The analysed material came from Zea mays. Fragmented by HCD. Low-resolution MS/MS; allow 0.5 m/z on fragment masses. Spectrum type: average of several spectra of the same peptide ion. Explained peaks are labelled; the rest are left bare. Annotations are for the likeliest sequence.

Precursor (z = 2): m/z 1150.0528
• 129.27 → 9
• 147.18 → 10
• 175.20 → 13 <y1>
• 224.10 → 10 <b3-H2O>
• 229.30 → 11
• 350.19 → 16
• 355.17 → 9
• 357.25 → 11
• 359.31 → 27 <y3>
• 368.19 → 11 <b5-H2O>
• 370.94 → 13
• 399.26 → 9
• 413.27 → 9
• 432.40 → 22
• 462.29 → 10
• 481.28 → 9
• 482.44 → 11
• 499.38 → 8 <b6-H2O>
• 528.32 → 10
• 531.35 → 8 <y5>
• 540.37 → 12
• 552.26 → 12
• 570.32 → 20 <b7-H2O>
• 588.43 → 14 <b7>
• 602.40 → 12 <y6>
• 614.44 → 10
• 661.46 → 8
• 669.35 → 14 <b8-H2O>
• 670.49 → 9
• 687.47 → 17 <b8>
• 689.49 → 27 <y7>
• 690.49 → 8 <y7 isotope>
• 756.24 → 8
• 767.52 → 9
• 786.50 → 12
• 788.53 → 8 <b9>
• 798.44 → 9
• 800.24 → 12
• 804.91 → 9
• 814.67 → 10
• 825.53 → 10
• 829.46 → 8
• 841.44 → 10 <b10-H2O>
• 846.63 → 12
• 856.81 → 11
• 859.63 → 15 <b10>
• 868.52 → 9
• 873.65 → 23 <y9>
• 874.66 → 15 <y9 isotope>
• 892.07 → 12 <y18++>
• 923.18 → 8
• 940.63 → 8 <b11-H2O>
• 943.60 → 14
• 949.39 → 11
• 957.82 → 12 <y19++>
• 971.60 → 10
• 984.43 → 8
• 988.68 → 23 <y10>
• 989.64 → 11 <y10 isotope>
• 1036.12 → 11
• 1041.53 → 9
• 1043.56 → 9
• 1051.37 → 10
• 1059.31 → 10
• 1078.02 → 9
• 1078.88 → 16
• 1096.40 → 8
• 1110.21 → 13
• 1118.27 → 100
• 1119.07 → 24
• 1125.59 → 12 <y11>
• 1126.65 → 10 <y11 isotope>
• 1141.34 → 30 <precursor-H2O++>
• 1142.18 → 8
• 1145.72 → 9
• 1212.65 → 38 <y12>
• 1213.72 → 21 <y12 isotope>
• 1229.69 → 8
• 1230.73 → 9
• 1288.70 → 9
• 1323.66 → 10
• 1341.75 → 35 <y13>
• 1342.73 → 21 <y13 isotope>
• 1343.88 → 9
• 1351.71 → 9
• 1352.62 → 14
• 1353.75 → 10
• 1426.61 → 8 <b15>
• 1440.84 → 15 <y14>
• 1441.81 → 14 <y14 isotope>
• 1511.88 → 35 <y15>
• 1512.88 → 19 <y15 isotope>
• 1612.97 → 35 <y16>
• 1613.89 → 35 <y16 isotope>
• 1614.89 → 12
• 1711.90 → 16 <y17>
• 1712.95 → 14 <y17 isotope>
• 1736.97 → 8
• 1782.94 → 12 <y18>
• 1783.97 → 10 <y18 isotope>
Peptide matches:
1. SGPGSMAVTAVESHDAISAGDALR, very strong
Calculated mass: 2298.0910 Da; Share of listed intensity explained: 50%